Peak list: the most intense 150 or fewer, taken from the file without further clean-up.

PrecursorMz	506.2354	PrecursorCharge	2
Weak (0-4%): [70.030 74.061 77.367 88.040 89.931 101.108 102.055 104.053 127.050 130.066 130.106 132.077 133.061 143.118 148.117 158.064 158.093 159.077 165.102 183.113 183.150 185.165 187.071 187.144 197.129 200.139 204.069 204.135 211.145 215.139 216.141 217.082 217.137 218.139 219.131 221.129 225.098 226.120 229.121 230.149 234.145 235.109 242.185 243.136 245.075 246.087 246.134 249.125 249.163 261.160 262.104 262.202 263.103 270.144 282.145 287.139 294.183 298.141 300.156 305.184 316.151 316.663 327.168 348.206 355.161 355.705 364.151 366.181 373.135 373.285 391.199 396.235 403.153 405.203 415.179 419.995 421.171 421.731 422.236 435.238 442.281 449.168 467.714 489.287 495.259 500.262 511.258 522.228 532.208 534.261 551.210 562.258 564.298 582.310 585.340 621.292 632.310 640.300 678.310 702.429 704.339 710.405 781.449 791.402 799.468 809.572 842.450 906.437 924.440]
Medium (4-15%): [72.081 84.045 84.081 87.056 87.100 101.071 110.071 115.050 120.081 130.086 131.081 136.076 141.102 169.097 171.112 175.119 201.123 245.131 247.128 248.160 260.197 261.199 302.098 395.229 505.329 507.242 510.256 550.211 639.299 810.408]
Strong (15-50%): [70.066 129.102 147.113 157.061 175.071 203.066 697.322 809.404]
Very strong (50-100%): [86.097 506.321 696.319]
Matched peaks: [(147.113, "y1"), (248.160, "y2"), (395.229, "y3"), (510.256, "y4"), (639.299, "y5"), (696.319, "y6"), (809.404, "y7"), (405.203, "y7(2+)"), (203.066, "b2"), (316.151, "b3"), (129.102, "y1-H2O"), (130.086, "y1-NH3"), (230.149, "y2-H2O"), (621.292, "y5-H2O"), (678.310, "y6-H2O"), (298.141, "b3-H2O"), (355.161, "b4-H2O"), (175.071, "a2"), (143.118, "int LG-CO"), (159.077, "int GE-CO"), (171.112, "int LG"), (187.071, "int GE"), (217.082, "int ED-CO"), (221.129, "int FT-CO"), (235.109, "int DF-CO"), (245.075, "int ED"), (249.125, "int FT"), (263.103, "int DF"), (282.145, "int LGE-H2O"), (300.156, "int LGE"), (302.098, "int GED"), (364.151, "int DFT"), (415.179, "int DLGE"), (449.168, "int GEDF"), (74.061, "immonium T"), (84.045, "immonium E-H2O"), (84.081, "immonium K-NH3"), (86.097, "immonium L/I"), (88.040, "immonium D"), (101.108, "immonium K"), (102.055, "immonium E"), (120.081, "immonium F"), (87.100, "immonium L/I+i"), (130.106, "y1-H2O+i"), (148.117, "y1+i"), (204.069, "b2+i"), (249.163, "y2+i"), (396.235, "y3+i"), (511.258, "y4+i"), (640.300, "y5+i"), (697.322, "y6+i"), (810.408, "y7+i")]
Ranking: {"SDLGEDFTK": "99%"}
Calculated mass: 1010.4557 Da
Explained intensity: 56%
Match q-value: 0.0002
Organism: Segatella baroniae
Observed mass: 1010.456 Da
Stretches of unproven order: S1-D2

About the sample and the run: The sample originates from Segatella baroniae B14. Peptides were generated by digestion with trypsin. These are HCD spectra acquired on Q Exactive HF.